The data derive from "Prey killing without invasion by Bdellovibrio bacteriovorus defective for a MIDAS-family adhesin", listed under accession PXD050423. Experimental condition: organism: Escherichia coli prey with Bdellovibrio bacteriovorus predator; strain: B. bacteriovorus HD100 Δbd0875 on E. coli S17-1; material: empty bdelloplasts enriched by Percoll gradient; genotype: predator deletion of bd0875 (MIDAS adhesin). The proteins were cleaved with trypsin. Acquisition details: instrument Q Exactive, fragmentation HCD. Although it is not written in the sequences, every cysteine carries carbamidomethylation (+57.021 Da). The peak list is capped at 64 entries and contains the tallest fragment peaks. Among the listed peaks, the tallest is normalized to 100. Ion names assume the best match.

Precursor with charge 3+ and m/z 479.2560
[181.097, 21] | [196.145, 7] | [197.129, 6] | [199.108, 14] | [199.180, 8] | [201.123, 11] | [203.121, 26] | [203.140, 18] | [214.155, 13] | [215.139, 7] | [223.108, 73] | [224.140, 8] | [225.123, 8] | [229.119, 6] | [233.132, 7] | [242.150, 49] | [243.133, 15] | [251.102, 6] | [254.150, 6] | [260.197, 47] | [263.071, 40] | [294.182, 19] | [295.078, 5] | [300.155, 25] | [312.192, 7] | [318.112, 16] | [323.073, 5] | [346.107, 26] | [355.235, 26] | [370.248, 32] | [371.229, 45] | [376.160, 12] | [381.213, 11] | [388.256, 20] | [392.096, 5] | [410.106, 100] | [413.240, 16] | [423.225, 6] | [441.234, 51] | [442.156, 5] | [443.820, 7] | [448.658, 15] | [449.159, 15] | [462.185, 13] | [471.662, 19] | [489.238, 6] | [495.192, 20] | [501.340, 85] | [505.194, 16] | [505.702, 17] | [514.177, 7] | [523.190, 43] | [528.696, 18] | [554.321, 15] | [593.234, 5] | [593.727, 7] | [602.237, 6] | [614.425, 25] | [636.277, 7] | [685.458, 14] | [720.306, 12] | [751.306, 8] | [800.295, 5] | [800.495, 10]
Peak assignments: 260.197 y2; 263.071 b2; 300.155 internal LDA; 346.107 b3-CH4SO; 355.235 internal LIQ; 370.248 y3-H2O; 371.229 y3-NH3; 388.256 y3; 392.096 b3-H2O; 410.106 b3; 413.240 internal LLDA; 489.238 internal M(+15.99)LLD; 495.192 a4; 501.340 y4; 523.190 b4; 614.425 y5; 636.277 b5; 685.458 y6; 751.306 b6; 800.495 y7
Assignment: DM(+15.99)M(+15.99)LLDALIQLK, confident
Mods: oxidation on M2 and oxidation on M3 | Monoisotopic mass: 1434.7462 Da | Precursor mass error: -0.0 ppm | Explained intensity: 49% | Order not fixed by the main ion series: D1-M2, L11-K12